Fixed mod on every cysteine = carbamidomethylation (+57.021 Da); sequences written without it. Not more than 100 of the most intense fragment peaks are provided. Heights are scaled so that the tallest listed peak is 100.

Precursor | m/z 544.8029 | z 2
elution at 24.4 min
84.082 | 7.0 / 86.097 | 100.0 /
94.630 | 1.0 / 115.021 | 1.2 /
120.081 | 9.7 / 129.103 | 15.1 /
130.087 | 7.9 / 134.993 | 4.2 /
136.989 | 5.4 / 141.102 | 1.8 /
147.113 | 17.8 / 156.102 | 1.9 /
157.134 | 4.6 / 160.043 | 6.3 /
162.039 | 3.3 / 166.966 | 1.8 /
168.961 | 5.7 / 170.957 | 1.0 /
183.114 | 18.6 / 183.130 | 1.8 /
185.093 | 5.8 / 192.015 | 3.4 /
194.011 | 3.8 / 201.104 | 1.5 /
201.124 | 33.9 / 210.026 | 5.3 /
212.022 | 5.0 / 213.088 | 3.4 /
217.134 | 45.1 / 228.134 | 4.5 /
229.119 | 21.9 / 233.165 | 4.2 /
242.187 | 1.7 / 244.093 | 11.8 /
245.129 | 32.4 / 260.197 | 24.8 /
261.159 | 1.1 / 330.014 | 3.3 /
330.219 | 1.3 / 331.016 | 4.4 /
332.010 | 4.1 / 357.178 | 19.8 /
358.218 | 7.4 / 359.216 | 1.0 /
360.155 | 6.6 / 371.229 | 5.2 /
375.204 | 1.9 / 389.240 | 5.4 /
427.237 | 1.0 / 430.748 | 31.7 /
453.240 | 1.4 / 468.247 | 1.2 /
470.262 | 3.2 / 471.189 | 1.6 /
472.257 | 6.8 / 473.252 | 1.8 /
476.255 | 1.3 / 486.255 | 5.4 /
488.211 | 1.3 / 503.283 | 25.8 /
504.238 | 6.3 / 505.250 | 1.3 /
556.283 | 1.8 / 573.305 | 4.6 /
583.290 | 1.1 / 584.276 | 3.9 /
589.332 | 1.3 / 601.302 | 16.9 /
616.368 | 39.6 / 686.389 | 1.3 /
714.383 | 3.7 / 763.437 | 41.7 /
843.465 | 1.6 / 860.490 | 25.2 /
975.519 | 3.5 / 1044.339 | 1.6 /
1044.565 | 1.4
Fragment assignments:
ion	m/z
y1 +K	147.113
y2 +L	260.197
y3 +E	389.240
y4 +N	503.283
y5 +I	616.368
y6 +F	763.437
y7 +P	860.490
y7^2+	430.748
y8 +D	975.519
b2 +ID	229.119
y1-H2O	129.103
y1-NH3	130.087
y2-H2O	242.187
y3-H2O	371.229
y4-NH3	486.255
y7-NH3	843.465
a2	201.124
internal DP-CO	185.093
internal DP	213.088
internal PF-CO	217.134
internal IN	228.134
internal FI-CO	233.165
internal NE	244.093
internal PF	245.129
internal FI	261.159
internal INE	357.178
internal DPF	360.155
internal FIN	375.204
internal INEL	470.262
internal PFIN	472.257
internal PFINE	601.302
internal PFINEL	714.383
immonium K-NH3	84.082
immonium L/I	86.097
immonium F	120.081
Top candidate: IDPFINELK 99%
PTMs: none
Elemental formula: C51H81N11O15
Monoisotopic mass: 1087.5914 Da
Mass error: -0.1 ppm
Intensity explained: 82%
Stretches of unproven order: none

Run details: Protein cleavage by trypsin. Spectra were acquired by HCD fragmentation; the instrument was Q Exactive HF.